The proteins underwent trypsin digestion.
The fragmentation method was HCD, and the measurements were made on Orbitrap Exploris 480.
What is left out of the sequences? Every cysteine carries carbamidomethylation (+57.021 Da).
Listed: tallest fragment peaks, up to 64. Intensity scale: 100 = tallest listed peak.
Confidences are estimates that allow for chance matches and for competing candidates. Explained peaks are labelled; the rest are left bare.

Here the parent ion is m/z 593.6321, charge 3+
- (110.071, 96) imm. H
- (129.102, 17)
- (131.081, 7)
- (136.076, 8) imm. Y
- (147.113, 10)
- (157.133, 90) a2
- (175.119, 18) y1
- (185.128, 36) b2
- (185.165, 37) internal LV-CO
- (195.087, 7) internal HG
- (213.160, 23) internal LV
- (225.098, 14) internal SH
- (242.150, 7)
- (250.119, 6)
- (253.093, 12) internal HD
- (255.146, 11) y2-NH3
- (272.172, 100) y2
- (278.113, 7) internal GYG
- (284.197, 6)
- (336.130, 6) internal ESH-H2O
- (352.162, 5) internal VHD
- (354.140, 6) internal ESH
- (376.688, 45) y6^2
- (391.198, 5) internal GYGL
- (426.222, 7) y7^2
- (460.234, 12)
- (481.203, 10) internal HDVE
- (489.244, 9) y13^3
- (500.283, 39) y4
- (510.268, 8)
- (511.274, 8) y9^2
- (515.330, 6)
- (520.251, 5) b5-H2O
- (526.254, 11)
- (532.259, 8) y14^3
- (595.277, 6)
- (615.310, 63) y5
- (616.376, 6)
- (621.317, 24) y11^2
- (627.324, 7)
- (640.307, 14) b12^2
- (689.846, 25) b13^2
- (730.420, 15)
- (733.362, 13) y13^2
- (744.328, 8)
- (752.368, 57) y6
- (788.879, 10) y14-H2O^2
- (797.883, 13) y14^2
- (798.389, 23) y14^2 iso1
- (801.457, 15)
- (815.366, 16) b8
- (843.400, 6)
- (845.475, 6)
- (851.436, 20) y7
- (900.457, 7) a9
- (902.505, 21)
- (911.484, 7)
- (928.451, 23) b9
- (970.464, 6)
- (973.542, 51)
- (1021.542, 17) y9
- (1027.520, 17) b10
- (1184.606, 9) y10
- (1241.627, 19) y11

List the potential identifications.
AIESHGYGLVHDVEPR
Confidence in the match: 99%